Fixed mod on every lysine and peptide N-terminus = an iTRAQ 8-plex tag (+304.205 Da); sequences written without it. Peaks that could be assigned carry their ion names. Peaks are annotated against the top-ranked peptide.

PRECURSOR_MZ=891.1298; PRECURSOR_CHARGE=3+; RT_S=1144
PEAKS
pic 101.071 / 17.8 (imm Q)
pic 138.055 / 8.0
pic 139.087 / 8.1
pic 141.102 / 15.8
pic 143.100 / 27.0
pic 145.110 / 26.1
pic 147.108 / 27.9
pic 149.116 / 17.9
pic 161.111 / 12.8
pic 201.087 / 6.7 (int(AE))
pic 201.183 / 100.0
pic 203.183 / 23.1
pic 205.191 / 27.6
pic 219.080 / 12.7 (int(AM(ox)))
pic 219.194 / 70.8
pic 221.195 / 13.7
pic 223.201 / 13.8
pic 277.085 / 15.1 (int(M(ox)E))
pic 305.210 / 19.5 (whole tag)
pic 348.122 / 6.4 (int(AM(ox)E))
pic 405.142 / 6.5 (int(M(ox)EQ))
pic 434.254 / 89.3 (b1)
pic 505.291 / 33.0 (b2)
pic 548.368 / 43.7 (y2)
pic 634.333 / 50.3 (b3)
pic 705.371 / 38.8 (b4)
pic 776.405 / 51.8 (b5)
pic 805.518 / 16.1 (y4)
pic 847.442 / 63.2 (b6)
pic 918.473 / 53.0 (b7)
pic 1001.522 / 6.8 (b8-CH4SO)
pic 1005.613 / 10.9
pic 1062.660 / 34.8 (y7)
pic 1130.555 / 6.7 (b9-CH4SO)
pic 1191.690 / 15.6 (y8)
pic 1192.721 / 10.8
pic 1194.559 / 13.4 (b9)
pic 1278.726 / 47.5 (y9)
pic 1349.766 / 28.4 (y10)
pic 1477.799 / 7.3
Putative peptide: EAEAAAAM(ox)EQASEGSLTRPK
Reliability: 99%
Could also be: n/a
Precursor mass error: -2.6 ppm
Bond coverage: 14 of 19
Observed mass: 2670.368 Da
Order taken from the database: M8-E9, G14-L16, T17-R18, P19-K20

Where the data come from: Taxon: Acanthochromis polyacanthus. Sample conditions: material: whole brain; time: juvenile, 5 weeks old; extract: protein, tryptic peptides, SCX fractionated; mixed channels: control and elevated CO2 (short-term, long-term, inter-generational) for sensitive and tolerant parental phenotypes. Cleavage enzyme: trypsin. The experiment used Q Exactive HF as its mass spectrometer.